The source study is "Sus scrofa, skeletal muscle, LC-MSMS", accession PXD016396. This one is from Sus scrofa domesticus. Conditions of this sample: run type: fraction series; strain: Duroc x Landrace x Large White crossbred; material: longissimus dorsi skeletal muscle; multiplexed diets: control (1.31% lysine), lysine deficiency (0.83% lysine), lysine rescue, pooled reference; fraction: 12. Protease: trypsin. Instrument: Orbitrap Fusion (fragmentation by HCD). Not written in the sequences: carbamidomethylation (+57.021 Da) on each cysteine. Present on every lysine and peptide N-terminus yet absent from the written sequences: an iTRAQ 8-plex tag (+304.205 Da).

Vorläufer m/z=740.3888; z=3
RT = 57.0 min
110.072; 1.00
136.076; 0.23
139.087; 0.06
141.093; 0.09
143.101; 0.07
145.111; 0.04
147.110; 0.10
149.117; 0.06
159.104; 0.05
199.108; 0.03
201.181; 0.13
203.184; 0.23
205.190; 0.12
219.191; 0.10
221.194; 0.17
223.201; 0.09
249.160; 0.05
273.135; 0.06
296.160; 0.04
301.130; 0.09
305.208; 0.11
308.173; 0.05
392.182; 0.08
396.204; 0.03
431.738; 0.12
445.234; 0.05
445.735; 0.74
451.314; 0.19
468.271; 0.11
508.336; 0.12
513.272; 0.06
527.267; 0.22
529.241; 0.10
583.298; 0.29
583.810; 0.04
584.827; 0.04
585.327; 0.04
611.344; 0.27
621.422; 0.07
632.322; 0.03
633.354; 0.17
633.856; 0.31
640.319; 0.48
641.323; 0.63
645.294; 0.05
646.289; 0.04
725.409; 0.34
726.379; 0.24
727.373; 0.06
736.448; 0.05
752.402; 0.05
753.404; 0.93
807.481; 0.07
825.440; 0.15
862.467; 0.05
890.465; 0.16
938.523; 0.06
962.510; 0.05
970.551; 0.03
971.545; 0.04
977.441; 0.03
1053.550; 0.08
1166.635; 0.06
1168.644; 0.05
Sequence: YDGIHYLDIVDCK
Match confidence: 99%
Modifications: only the fixed ones
Calculated mass: 2218.1554 Da
Precursor error: -4.9 ppm
Intensity explained: 66%
Backbone bonds with an ion: 12 of 12
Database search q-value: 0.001
Order not shown by the fragments: none
Assignments: 110.07 [H immonium] | 136.08 [Y immonium] | 273.14 [int. HY-CO] | 301.13 [int. HY] | 392.18 [int. YLD] | 445.74 [b5 2+] | 451.31 [y1] | 468.27 [b1] | 527.27 [b6 2+] | 529.24 [int. HYLD] | 583.30 [b2] | 583.81 [b7 2+] | 611.34 [y2] | 632.32 [b8-H2O 2+] | 640.32 [b3] | 641.32 [b8 2+] | 725.41 [a4] | 726.38 [y3] | 753.40 [b4] | 825.44 [y4] | 862.47 [a5] | 890.47 [b5] | 938.52 [y5]